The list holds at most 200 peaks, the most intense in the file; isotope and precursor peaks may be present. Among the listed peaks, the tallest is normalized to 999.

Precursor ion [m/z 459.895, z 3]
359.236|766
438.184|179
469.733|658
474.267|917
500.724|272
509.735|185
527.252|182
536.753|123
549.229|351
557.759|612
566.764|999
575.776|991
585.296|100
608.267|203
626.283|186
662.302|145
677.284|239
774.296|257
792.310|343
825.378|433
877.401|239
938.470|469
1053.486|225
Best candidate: AGVPDLGAAQDLAR and an aluminium ion in place of three protons (+23.958 Da), position not fixed by the fragments
Conf.: 40%
Observed mass: 1376.663 Da
Assigned peaks: 359.24 y3, 626.28 y5, 825.38 y8, 938.47 y9, 469.73 y9 2+, 1053.49 y10, 527.25 y10 2+, 575.78 y11 2+, 608.27 y5-H2O, 566.76 y11-H2O 2+

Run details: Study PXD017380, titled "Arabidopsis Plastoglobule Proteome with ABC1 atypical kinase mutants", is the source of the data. Species sampled: Arabidopsis thaliana. Protease for the digest: trypsin. Mass spectrometer used: Q Exactive.